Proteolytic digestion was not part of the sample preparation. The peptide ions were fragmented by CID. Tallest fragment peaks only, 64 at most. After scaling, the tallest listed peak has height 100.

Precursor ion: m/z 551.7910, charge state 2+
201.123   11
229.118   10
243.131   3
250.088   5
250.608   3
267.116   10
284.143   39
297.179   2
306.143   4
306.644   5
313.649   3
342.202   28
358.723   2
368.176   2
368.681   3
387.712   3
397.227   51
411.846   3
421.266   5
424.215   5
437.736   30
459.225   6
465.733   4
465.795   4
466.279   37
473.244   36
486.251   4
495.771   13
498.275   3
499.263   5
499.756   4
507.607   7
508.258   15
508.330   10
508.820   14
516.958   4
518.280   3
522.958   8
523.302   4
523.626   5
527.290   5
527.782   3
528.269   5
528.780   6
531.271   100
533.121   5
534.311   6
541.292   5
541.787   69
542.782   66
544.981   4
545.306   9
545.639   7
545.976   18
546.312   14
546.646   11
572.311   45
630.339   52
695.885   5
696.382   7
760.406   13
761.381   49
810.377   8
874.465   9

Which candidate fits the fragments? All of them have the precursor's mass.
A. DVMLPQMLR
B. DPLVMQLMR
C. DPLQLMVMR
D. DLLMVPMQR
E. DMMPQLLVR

Option D.

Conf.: 99%
Assignments: 531.27 [y4]; 542.78 [precursor-H2O^2]; 630.34 [y5]; 761.38 [y6]; 572.31 [b5]; 473.24 [b4]; 437.74 [y7^2]; 342.20 [b3]; 201.12 [a2]; 229.12 [b2]; 874.47 [y7]